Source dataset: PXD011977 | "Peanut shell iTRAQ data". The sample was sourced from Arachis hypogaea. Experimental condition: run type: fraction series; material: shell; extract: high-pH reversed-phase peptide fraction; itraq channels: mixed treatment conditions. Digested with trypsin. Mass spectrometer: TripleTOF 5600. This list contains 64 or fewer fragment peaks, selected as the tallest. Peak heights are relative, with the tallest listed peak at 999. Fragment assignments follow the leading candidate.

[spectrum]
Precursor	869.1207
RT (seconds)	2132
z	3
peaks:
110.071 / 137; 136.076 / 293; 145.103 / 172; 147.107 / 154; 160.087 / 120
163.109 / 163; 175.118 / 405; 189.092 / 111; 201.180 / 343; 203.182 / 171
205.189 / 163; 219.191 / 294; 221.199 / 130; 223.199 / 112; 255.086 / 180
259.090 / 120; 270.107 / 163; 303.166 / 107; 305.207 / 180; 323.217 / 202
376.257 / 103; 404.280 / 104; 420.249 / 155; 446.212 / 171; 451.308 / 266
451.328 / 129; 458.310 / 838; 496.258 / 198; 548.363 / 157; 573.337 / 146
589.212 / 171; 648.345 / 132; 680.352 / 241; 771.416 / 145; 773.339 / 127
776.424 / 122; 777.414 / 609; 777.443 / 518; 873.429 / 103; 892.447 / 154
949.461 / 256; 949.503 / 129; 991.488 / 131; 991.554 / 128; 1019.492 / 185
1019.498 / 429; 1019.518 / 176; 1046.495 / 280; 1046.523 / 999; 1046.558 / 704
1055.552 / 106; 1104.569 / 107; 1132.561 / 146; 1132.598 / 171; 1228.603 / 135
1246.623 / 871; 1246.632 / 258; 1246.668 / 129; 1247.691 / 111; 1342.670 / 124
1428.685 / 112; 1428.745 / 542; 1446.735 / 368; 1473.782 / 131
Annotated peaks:
y1: 175.118
internal PGD: 270.107
b1: 376.257
y4: 458.310
y5: 573.337
b9++: 680.352
b11-H2O++: 771.416
b4: 776.424
y7: 777.414
b5-NH3: 873.429
y8: 892.447
y9: 949.461
b6: 1019.498
y10: 1046.523
b7: 1132.598
b8-H2O: 1228.603
b8: 1246.632
b9-NH3: 1342.670
b10-H2O: 1428.745
b10: 1446.735
y14: 1473.782
Proposed sequence: (+304.21)-AERDNEINLSLPGDGFDAIVR [almost certain, 99%]
PTMs: an iTRAQ 8-plex tag on the N-terminus; Cleavages seen: 14 of 20; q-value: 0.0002